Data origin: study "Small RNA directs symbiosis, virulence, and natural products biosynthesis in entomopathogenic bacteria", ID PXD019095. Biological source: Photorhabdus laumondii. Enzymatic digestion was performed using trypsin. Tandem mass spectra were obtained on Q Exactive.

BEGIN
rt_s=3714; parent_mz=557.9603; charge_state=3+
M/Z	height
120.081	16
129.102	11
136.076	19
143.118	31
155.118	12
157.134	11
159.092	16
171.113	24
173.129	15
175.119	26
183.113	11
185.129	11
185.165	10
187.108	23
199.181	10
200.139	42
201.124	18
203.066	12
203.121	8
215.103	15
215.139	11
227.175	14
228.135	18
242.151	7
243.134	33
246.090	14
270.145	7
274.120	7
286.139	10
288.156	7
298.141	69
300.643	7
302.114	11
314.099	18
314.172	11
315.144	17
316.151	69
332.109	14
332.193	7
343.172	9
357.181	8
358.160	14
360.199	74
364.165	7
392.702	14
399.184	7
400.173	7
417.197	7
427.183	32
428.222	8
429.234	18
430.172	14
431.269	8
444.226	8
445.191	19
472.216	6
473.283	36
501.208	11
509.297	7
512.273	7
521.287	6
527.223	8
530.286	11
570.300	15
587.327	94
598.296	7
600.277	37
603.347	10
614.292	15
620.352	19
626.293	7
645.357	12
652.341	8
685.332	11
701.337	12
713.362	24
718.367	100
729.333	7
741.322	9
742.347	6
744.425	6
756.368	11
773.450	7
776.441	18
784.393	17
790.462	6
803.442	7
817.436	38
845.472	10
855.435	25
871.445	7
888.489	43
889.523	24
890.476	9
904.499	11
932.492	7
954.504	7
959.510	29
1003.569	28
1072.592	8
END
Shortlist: {"VADWQIAAVMNIGQR": "99%"}
Modifications: none
Chemical formula: C73H118N22O21S
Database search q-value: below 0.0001
Neutral mass: 1670.859 Da
Residues whose order the peaks leave open: V1-A2, G13-Q14
Peak annotations: 143.118 a2 | 159.092 immonium W | 171.113 b2 | 175.119 y1 | 242.151 internal AAV | 286.139 b3 | 343.172 y3-NH3 | 360.199 y3 | 428.222 internal WQI | 430.172 internal DWQ | 444.226 a4 | 472.216 b4 | 473.283 y4 | 501.208 internal ADWQ | 570.300 y5-NH3 | 587.327 y5 | 600.277 b5 | 701.337 y6-NH3 | 713.362 b6 | 718.367 y6 | 784.393 b7 | 817.436 y7 | 855.435 b8 | 871.445 y8-NH3 | 954.504 b9 | 959.510 y9 | 1072.592 y10